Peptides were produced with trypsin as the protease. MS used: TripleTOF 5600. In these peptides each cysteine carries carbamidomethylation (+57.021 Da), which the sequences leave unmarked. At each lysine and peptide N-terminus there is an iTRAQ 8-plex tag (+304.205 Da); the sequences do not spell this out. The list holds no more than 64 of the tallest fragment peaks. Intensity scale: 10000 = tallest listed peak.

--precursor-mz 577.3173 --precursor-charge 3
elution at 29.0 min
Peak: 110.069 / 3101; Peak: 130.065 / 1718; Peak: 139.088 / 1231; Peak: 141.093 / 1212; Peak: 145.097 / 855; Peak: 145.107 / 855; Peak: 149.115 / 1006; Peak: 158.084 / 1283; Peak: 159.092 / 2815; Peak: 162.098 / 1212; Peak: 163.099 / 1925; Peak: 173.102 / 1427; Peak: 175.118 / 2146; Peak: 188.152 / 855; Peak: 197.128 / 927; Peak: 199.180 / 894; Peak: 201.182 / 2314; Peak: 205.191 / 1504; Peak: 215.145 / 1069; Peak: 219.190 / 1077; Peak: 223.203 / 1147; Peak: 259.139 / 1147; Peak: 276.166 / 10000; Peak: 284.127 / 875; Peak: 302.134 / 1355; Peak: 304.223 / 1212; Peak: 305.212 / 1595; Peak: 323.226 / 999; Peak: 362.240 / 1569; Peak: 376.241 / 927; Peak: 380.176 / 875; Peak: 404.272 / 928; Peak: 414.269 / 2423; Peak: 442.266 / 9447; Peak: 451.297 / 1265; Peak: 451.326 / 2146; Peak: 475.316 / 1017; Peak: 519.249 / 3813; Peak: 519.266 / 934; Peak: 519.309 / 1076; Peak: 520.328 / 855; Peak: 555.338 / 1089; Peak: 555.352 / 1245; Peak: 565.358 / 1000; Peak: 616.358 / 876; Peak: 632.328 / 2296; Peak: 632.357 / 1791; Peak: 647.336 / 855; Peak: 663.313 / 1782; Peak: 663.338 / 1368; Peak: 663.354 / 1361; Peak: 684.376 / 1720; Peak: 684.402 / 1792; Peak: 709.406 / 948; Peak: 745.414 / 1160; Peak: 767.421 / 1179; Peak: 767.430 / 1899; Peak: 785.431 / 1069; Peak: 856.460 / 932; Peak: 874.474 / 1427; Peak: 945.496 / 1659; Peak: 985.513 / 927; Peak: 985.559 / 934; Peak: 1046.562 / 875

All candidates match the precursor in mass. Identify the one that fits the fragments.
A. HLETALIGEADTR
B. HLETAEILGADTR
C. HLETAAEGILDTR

Chosen: B (HLETAEILGADTR). The b and y ions that match come to 9 for A, 13 for B and 9 for C.

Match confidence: secure, 99%
Annotation:
175.12	y1
276.17	y2
519.25	y5
632.33	y6
745.41	y7
874.47	y8
945.50	y9
1046.56	y10
442.27	b1
555.35	b2
684.40	b3
785.43	b4
985.51	b6
259.14	y2-NH3
856.46	y8-H2O
767.43	b4-H2O
414.27	a1
302.13	int. ETA
110.07	H immonium
305.21	whole tag